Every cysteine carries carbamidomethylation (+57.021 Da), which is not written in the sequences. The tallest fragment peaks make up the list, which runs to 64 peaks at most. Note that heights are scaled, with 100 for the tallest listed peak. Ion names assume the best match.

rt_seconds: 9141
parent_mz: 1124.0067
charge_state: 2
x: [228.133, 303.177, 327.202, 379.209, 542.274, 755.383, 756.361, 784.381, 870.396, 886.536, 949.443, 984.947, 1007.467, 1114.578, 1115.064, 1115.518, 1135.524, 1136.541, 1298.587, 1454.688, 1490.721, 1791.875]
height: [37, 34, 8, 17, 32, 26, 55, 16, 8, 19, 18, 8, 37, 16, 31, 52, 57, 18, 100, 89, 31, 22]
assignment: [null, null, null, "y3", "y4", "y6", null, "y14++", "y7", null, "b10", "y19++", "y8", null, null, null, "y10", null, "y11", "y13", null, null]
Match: DYAGGTDLGVYGAHDNVYFGR (0.99)
Modified residues: none
Calculated monoisotopic mass: 2246.0029 Da
Intensity explained: 56%
Bonds covered: 10 of 20
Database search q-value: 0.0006
Protein match: NADH-quinone oxidoreductase subunit G (nuoG, Q88FH2)
Residues: 163-183
Stretches of unproven order: D1-Y2, A3-D7, G9-V10, G12-A13, N16-V17, F19-R21

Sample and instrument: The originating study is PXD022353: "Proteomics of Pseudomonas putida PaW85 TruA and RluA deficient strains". The specimen is from Pseudomonas putida KT2440. Recorded for this sample: strain: PaW85 (KT2440 isogenic); material: whole cells; genotype: rluA deletion; medium: M9 glucose + casamino acids; time: mid-log phase. The digest was prepared with trypsin. The instrument in this experiment was LTQ Orbitrap XL.